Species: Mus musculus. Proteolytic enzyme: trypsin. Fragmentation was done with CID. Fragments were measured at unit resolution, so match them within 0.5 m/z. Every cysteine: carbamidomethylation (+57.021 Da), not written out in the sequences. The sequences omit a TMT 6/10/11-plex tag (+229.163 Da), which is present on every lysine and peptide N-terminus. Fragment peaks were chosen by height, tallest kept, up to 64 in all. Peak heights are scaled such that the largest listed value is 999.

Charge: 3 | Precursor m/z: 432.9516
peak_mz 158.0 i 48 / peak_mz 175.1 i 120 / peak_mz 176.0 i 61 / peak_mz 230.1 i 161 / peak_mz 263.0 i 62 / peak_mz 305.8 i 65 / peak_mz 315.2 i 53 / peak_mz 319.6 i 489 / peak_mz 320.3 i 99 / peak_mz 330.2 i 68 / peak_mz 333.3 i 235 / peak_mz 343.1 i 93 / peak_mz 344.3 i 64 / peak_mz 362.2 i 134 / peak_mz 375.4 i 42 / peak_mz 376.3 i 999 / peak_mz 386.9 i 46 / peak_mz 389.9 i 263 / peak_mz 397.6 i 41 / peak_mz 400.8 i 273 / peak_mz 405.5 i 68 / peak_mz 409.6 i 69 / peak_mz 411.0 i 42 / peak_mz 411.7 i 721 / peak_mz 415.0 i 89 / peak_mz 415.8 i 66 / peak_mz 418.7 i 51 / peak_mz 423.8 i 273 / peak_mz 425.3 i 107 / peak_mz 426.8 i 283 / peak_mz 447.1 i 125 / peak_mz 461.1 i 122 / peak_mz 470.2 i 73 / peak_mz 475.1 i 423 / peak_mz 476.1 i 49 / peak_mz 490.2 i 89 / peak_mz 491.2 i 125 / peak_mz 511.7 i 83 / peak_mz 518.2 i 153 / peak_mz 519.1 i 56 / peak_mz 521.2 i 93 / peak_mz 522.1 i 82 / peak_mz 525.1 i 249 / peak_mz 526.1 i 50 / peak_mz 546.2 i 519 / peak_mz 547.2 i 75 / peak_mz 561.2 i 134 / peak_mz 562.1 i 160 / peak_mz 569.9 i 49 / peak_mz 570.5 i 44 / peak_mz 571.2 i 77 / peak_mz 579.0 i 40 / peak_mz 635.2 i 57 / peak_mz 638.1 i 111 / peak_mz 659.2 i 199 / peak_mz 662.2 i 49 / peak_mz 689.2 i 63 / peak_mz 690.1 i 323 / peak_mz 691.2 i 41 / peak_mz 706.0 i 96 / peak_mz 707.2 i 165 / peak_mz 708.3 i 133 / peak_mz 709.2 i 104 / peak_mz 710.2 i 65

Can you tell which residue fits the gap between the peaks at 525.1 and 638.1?
gap=113.0; residue=leucine or isoleucine (L/I); residue mass=113.1

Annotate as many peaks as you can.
{"376.3": "b5^2", "411.7": "b6^2", "546.2": "y3", "319.6": "b4^2", "475.1": "y2", "426.8": "prec-H2O^3", "525.1": "b3", "659.2": "y4", "461.1": "b7^2", "638.1": "b4", "547.2": "y3 M+1", "330.2": "y4^2", "526.1": "b3 M+1", "476.1": "y2 M+1"}

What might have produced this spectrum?
TGHIIAVK
Certainty: 95%

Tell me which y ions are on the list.
y2, y3 and y4.

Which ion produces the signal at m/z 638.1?
The m/z 638.1 peak is b4, meaning the first 4 residues (TGHI), charge 1+.